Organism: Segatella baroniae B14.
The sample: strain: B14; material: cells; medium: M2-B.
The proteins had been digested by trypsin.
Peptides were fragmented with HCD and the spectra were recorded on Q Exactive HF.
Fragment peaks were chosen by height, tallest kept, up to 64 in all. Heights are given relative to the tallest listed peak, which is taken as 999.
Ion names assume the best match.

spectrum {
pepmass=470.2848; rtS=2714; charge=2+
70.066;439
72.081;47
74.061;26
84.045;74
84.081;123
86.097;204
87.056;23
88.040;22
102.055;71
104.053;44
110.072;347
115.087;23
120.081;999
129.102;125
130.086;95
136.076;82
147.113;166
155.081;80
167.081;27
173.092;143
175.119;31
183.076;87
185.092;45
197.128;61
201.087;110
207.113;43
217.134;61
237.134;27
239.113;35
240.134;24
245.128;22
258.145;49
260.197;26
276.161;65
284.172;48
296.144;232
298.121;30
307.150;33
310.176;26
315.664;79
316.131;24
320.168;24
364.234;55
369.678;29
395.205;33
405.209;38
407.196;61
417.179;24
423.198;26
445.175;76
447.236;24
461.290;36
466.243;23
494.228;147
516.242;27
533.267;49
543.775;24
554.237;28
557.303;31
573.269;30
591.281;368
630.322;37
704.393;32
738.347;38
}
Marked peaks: 147.113 = y1, 260.197 = y2, 239.113 = b2, 466.243 = b4, 129.102 = y1-H2O, 130.086 = y1-NH3, 74.061 = immonium T, 84.081 = immonium K-NH3, 86.097 = immonium L/I, 87.056 = immonium N, 110.072 = immonium H
Proposed sequence: HTLNITLK
Reliability: firm
Modifications: none
Monoisotopic mass: 938.5549 Da
Precursor error: +0.1 ppm
Matched intensity: 21%
Bond coverage: 4 of 7
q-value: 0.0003
Organism: Segatella baroniae
Measured neutral mass: 938.555 Da
Order taken from the database: H1-T2, L3-N4, I5-T6
Another precursor seems to contribute: EAFPSMEK [z=2] - 201.087 = b2, 407.196 = y3, 494.228 = y4, 591.281 = y5, 738.347 = y6